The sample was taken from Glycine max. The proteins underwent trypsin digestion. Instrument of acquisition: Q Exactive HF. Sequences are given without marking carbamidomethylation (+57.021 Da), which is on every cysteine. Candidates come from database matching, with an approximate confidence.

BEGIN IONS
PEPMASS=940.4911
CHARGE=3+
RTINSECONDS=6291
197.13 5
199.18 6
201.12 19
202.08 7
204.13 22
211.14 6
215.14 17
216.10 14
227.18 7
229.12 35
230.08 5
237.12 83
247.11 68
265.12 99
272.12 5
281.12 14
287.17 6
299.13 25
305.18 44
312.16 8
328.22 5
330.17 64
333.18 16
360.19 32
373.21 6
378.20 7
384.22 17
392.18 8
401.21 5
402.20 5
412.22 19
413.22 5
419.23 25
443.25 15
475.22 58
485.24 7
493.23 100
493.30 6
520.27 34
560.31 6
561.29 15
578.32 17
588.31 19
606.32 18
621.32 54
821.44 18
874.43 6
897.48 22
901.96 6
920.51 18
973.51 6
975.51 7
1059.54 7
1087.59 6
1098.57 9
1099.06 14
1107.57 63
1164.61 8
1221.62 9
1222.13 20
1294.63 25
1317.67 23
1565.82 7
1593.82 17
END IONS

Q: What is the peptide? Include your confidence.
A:
1) YTIDLPSNISEIRPGQDVTVTTNTGK: 0.90

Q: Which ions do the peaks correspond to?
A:
197.13	internal TI-H2O
201.12	internal IS
202.08	internal SN
204.13	y2
211.14	internal LP
215.14	internal TI
216.10	internal TN
229.12	internal ID
237.12	a2
247.11	b2-H2O
265.12	b2
281.12	internal PSN-H2O
287.17	y3-H2O
299.13	internal PSN
305.18	y3
312.16	internal TID-H2O
330.17	internal TID
360.19	b3-H2O
378.20	b3
401.21	y4-H2O
402.20	y4-NH3
412.22	internal LPSN
419.23	y4
443.25	internal TIDL
475.22	b4-H2O
493.23	b4
520.27	y5
578.32	a5
588.31	b5-H2O
606.32	b5
621.32	y6
821.44	y8
901.96	y17²⁺
920.51	y9
1098.57	y21-H2O²⁺
1099.06	y21-NH3²⁺
1107.57	y21²⁺
1221.62	y23²⁺
1222.13	y23²⁺ 13C
1317.67	y13

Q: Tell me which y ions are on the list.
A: y2, y3, y4, y5, y6, y8, y9, y13, y17, y21 and y23.

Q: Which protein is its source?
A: Aconitate hydratase (LOC100810088, I1M442), residues 926 to 951.

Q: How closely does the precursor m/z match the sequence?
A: The calculated m/z is 940.4856, so the error is +5.9 ppm.

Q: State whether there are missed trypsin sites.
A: None were missed.